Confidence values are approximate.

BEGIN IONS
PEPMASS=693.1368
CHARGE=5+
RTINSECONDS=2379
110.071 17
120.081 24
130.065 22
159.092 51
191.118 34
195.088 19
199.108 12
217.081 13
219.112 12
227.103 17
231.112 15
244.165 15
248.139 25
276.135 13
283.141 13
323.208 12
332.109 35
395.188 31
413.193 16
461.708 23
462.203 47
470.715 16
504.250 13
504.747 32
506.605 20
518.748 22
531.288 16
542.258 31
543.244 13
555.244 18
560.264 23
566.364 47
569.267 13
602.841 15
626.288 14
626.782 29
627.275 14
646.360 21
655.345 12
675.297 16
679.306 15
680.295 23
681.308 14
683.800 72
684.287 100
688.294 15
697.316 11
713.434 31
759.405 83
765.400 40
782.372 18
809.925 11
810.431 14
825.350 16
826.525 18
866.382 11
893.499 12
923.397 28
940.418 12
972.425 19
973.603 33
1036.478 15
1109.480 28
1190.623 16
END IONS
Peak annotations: y5 (531.288); y7 (765.400); y8 (893.499); y11^2 (602.841); y12^2 (646.360); y14^2 (759.405); y14^3 (506.605); y15^2 (809.925); b2 (219.112); b12-H2O^2 (679.306); a2 (191.118); internal PAN (283.141); imm(H) (110.071); imm(F) (120.081); imm(W) (159.092); y15^2+i (810.431)
Proposed sequence: AFQFVEAHGEVC(cam)PANWTPESPTIKPHPTASR
Probability: 0.90
Theoretical neutral mass: 3460.6623 Da
Protein: Thioredoxin-dependent peroxide reductase, mitochondrial (PRDX3, P35705)
Position in protein: 219-249
Organism: Bos taurus
Observed mass: 3460.648 Da

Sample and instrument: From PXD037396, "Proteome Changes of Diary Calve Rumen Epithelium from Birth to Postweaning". Material from Bos taurus was analysed. Experimental condition: strain: Holstein; material: rumen epithelium. Digestion of the proteins employed trypsin. Which instrument and fragmentation? Q Exactive HF and HCD.